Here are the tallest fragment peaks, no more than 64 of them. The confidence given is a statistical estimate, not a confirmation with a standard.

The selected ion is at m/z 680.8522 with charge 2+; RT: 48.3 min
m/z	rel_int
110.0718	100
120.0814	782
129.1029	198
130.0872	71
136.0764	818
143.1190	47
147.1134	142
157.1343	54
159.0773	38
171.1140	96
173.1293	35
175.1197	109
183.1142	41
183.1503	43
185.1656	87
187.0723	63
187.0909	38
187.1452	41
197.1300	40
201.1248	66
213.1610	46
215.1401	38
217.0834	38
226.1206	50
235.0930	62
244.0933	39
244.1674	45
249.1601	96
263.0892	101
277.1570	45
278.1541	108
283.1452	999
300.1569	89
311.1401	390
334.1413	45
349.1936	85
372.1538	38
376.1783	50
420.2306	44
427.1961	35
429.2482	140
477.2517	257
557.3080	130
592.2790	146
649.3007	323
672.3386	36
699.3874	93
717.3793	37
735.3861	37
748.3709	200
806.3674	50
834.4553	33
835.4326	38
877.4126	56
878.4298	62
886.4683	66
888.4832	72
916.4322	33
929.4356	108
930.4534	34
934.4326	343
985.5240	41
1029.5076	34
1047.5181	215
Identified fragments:
147.1134 y1 +K
557.3080 y5
672.3386 y6 +D
886.4683 y8 +TL
985.5240 y9 +V
263.0892 b2 +MM
376.1783 b3 +L
1029.5076 b9
129.1029 y1-H2O
130.0872 y1-NH3
235.0930 a2
Proposed sequence: MMLVTLDPQQGK (confidence 90%)
Chemical formula: C58H101N15O18S2
Theoretical neutral mass: 1359.6890 Da
Bonds covered: 7 of 11
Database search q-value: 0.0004
Order not shown by the fragments: T5-L6, P8-Q9, Q10-G11

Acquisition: Protease used: trypsin. Acquired with HCD fragmentation.